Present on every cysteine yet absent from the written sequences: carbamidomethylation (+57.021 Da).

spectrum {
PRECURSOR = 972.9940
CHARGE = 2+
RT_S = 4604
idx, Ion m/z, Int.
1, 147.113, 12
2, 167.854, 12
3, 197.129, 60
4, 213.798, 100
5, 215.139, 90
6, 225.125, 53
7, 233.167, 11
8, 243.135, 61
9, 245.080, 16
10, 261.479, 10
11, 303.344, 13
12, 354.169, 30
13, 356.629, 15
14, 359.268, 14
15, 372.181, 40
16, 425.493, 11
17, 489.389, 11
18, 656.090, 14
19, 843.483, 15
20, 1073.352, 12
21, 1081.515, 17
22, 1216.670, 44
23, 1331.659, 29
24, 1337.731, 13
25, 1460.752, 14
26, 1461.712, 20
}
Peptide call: EIELEDPFEDLGAQLVK
Estimated probability: 99%
Also possible: none found
Mods: none | Elemental formula: C87H137N19O31 | Monoisotopic mass: 1943.9728 Da | From protein: Chaperonin GroEL 1 (groEL1, P9WPE9) | Location: 58-74 | Neutral mass: 1943.973 Da
Matched peaks: 147.113 y1, 215.139 a2, 225.125 b2-H2O, 243.135 b2, 245.080 internal ED, 354.169 b3-H2O, 359.268 y3, 372.181 b3, 843.483 y8, 1216.670 y11, 1331.659 y12, 1460.752 y13

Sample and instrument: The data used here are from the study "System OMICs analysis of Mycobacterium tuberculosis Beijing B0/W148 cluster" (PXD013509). The biological material was derived from Mycobacterium tuberculosis. Sample details: material: cells; medium: Middlebrook 7H9 with OADC; extract: whole-cell lysate, in-gel trypsin digest. The enzyme used for digestion was trypsin. Instrument used: Q Exactive.